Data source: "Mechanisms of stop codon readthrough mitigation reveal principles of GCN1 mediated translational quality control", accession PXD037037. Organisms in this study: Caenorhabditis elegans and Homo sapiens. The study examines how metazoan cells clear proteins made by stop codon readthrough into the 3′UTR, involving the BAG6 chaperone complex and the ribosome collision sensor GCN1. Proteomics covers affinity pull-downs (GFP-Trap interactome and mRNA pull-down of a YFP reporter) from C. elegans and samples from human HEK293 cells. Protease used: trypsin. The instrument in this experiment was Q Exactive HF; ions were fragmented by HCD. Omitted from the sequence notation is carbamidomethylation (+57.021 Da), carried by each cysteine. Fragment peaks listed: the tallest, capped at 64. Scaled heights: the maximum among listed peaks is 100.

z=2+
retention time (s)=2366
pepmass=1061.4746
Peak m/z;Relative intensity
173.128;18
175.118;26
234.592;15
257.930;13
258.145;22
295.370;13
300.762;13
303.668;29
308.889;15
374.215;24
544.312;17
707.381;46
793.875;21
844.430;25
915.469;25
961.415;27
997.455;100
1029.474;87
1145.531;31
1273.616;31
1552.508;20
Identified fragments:
175.12: y1 +R
374.22: y3 +QA
544.31: y5 +AV
707.38: y6 +Y
844.43: y7 +H
915.47: y8 +A
1145.53: y10 +DD
1273.62: y11 +K
961.42: y17++
258.15: b3 +SLG
173.13: a2
1029.47: parent-CH4SO++
Best hit: SLGVDM[Oxidation]DDKDDAHYAVQAR
P(correct): 99%
Other contenders: none found
Calculated monoisotopic mass: 2120.9433 Da
Matched intensity: 61%
From protein: GTP-binding protein 4 (GTPBP4, Q9BZE4)
Residues: 526-544
Taxon: Homo sapiens
Observed mass: 2120.935 Da
Stretches of unproven order: S1-L2, V4-D8, A15-V16, Q17-A18